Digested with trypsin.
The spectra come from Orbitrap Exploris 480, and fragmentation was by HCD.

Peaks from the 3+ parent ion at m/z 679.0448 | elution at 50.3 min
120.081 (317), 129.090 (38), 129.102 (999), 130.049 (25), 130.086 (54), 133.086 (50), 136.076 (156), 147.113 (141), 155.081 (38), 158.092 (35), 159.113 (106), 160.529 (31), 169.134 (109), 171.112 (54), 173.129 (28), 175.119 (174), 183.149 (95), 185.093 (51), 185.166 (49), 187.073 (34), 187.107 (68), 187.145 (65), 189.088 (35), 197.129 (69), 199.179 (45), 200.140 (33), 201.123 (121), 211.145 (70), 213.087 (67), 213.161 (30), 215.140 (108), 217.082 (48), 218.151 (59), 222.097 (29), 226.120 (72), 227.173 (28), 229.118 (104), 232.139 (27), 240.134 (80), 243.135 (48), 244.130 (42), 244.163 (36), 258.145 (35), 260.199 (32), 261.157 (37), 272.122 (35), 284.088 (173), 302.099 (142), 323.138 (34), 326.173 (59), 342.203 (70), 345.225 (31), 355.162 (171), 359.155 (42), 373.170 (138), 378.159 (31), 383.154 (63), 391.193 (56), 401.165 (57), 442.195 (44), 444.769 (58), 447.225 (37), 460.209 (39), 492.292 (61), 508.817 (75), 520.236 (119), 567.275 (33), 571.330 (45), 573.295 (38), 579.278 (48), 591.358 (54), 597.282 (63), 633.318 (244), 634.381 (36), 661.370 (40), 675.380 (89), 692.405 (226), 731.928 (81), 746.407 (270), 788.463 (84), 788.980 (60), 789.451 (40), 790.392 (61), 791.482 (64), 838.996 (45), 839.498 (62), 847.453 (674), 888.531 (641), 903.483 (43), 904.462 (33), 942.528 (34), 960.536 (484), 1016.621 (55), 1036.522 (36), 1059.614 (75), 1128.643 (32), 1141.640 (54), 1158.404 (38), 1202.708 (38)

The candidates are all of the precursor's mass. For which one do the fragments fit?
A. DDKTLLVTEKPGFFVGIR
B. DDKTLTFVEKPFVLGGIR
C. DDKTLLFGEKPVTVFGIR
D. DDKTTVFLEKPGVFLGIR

(C)

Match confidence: almost certain, 99%
Annotation: Imm-F = 120.08, y1-17 = 158.09, y1 = 175.12, y3 = 345.23, b3 = 359.16, b4-18 = 442.20, y8^2 = 444.77, internal-LFGE = 447.23, b4 = 460.21, y4 = 492.29, y9^2 = 508.82, b5 = 573.30, y5 = 591.36, y12^2 = 675.38, y6 = 692.41, y13^2 = 731.93, y14^2 = 788.46, y7 = 791.48, y15^2 = 839.00, y15^2 iso1 = 839.50, y8 = 888.53, y17^2 = 960.54, y9 = 1016.62, y10-17 = 1128.64, y11 = 1202.71